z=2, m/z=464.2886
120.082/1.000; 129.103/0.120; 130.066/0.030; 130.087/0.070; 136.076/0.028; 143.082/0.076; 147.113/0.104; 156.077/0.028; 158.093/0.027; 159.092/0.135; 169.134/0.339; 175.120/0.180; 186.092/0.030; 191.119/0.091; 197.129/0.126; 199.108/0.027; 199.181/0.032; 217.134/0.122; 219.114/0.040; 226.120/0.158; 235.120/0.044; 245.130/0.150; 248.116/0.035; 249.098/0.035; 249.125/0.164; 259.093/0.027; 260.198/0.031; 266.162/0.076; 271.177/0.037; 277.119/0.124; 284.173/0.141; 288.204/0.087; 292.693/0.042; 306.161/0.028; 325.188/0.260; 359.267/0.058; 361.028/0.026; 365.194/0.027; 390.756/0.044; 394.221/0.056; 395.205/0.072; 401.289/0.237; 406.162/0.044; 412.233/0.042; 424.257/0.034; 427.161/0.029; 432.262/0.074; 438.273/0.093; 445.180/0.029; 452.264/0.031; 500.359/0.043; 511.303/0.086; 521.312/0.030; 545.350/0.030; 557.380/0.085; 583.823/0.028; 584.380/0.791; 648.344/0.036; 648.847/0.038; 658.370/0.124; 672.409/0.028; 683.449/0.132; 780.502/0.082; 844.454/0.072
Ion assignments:
* 120.082 = F immonium
* 129.103 = y(1)-H2O
* 130.087 = y(1)-NH3
* 147.113 = y(1)
* 169.134 = internal PV-CO
* 197.129 = internal PV
* 217.134 = a(2)
* 226.120 = internal PQ
* 245.130 = b(2)
* 260.198 = y(2)
* 292.693 = y(5)²⁺
* 325.188 = internal VPQ
* 359.267 = y(3)
* 390.756 = y(7)²⁺
* 424.257 = internal VPQV
* 438.273 = internal PQVI
* 521.312 = internal PVPQV
* 584.380 = y(5)
* 683.449 = y(6)
* 780.502 = y(7)
Best hit: FPVPQVIK [99%]
Chemical formula: C46H74N10O10
Calculated mass: 926.5589 Da
Precursor error: +4.0 ppm
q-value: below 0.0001
Measured neutral mass: 926.563 Da

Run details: The specimen is from Arabidopsis thaliana. The sample: strain: Col-0; genotype: wild type; material: seedlings (cotyledons); treatment: none (no lincomycin); time: 6 days after sowing; extract: soluble protein fraction. Proteins were subjected to digestion with trypsin. Instrument for these spectra: Q Exactive.